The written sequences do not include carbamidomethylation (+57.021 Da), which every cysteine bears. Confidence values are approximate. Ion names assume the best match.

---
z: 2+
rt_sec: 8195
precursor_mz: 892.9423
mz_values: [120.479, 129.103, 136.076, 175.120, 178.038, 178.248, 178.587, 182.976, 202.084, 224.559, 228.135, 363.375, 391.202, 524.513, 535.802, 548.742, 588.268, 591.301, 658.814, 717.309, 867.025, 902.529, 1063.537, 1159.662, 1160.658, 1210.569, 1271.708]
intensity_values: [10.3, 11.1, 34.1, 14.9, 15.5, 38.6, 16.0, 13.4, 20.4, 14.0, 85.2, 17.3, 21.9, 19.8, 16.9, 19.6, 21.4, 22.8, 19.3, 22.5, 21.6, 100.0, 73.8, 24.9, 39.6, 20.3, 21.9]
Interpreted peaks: 129.10 y1-H2O, 136.08 Y immonium, 228.14 b2, 391.20 b3, 588.27 internal-PFDID, 591.30 y5, 717.31 internal-PFDIDE, 1063.54 y9, 1210.57 y10
Candidate peptides:
1) VQYAIM(ox)PFDIDEISK, probability 90%
PTMs: oxidation on M6
Molecular formula: C81H125N17O26S
Share of listed intensity explained: 41%
Bond coverage: 5 of 14
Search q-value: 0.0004
Precursor neutral mass: 1783.870 Da
Stretches of unproven order: V1-Q2, A4-I5, P7-I10, D11-K15

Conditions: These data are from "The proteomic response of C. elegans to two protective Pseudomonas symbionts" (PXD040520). The analysed material came from Caenorhabditis elegans. The sample: material: whole body; genotype: wild type; treatment: Pseudomonas lurida MYb11; time: 12 h post L4 (young adult); medium: peptone-free medium plates. Peptides were generated by digestion with trypsin. Spectra from Orbitrap Fusion Lumos, fragmentation method HCD.